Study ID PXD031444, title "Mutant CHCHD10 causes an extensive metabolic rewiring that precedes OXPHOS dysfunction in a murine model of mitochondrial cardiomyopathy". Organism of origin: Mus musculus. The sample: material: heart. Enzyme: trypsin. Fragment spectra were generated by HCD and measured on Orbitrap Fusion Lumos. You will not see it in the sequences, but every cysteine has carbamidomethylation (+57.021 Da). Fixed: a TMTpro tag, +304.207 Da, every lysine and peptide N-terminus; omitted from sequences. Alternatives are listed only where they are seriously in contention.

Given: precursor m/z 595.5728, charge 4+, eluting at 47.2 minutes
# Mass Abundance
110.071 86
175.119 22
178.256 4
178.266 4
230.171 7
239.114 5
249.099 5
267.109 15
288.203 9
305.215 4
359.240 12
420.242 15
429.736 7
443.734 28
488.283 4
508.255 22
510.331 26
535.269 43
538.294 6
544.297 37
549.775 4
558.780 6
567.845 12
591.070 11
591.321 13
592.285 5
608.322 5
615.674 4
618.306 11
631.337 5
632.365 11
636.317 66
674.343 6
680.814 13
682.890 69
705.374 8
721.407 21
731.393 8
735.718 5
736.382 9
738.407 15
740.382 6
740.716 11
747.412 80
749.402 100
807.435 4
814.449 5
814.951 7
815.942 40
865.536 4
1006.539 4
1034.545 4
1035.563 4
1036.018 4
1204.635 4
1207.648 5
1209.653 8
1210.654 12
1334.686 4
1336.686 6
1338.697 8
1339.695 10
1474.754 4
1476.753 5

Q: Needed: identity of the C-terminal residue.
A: Arginine (R)

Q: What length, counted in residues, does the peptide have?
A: 15 residues in total.

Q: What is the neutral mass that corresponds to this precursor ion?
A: The neutral mass is 2378.262 Da, from (m/z − 1.00728) × 4.

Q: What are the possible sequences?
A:
- DDTLHETEDVKEAIR, 0.99

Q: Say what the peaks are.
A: 110.071 = imm(H) | 175.119 = y1 | 239.114 = int. HE-28 | 249.099 = int. HE-18 | 267.109 = int. HE | 288.203 = y2 | 305.215 = tag ion | 359.240 = y3 | 420.242 = b1 | 443.734 = b5^2+ | 488.283 = y4 | 508.255 = b6^2+ | 510.331 = y6^2+ | 535.269 = b2 | 544.297 = y11^3+ | 549.775 = b7-18^2+ | 558.780 = b7^2+ | 567.845 = y7^2+ | 591.070 = precursor-18^4+ | 591.321 = precursor-17^4+ | 608.322 = a3 | 615.674 = y13^3+ | 618.306 = b3-18 | 631.337 = b11^3+ | 632.365 = y8^2+ | 636.317 = b3 | 680.814 = b9^2+ | 682.890 = y9^2+ | 721.407 = a4 | 731.393 = b4-18 | 735.718 = b14^3+ | 738.407 = y10-18^2+ | 747.412 = y10^2+ | 749.402 = b4 | 807.435 = y11-17^2+ | 815.942 = y11^2+

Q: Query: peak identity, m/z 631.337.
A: That's b11^3+ at m/z 631.337, in other words the first 11 residues (DDTLHETEDVK), charge 3+.

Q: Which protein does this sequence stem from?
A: Cytochrome b-c1 complex subunit 7 (Uqcrb, Q9D855), residues 35 to 49.